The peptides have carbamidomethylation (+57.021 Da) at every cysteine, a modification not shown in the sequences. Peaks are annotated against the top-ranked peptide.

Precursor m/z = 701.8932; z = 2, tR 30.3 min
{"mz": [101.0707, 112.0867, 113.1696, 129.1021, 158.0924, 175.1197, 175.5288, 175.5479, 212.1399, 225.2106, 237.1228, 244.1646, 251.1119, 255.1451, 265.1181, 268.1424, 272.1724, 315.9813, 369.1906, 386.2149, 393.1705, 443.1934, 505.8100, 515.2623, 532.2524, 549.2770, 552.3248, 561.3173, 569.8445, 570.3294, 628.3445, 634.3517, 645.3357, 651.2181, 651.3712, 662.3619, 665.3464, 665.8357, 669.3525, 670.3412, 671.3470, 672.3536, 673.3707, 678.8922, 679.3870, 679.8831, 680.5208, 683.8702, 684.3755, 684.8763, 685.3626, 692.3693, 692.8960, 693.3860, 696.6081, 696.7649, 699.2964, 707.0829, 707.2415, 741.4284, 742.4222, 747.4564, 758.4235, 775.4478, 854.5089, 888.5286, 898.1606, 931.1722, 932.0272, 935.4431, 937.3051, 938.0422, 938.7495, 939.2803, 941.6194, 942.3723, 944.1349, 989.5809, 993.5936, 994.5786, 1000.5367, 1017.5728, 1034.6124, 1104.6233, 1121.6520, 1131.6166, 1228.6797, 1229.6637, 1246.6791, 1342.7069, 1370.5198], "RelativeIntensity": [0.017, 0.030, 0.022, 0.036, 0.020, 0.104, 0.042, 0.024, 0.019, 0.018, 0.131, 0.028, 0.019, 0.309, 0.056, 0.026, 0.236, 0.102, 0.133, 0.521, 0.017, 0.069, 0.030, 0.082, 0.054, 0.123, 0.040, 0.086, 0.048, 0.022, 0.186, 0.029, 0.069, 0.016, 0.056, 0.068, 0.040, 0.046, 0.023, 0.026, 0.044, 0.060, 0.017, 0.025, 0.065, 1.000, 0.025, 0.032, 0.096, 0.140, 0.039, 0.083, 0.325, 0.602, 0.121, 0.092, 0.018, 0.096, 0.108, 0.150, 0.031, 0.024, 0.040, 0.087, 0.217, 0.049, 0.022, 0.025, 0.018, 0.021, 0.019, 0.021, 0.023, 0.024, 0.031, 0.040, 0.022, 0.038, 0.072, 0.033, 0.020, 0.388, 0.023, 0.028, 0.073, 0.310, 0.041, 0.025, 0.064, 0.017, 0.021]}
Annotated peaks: 175.1197 is y1 +R | 272.1724 is y2 +P | 386.2149 is y3 +N | 515.2623 is y4 +E | 628.3445 is y5 +L | 741.4284 is y6 +L | 854.5089 is y7 +L | 505.8100 is y8++ +R | 569.8445 is y9++ +Q | 651.3712 is y10++ +Y | 265.1181 is b2 +TY | 549.2770 is b4 +QR | 662.3619 is b5 +L | 775.4478 is b6 +L | 888.5286 is b7 +L | 1017.5728 is b8 +E | 1131.6166 is b9 +N | 1228.6797 is b10 +P | 158.0924 is y1-NH3 | 255.1451 is y2-NH3 | 369.1906 is y3-NH3 | 993.5936 is y8-NH3 | 1121.6520 is y9-NH3 | 561.3173 is y9-NH3++ | 532.2524 is b4-NH3 | 645.3357 is b5-NH3 | 758.4235 is b6-NH3 | 1000.5367 is b8-NH3 | 237.1228 is a2 | 747.4564 is a6 | 989.5809 is a8 | 692.8960 is p-H2O++ | 693.3860 is p-NH3++ | 101.0707 is immonium Q | 112.0867 is immonium R-NH3
Leading candidate: TYQRLLLENPR
Estimated confidence: 99%
Modifications: none; Chemical formula: C62H103N19O18; Calculated monoisotopic mass: 1401.7728 Da; Precursor mass error: -0.7 ppm; Stretches of unproven order: none

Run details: Sample details: run type: standard. Fragment ions were generated by HCD. These are synthetic peptides, not a digest.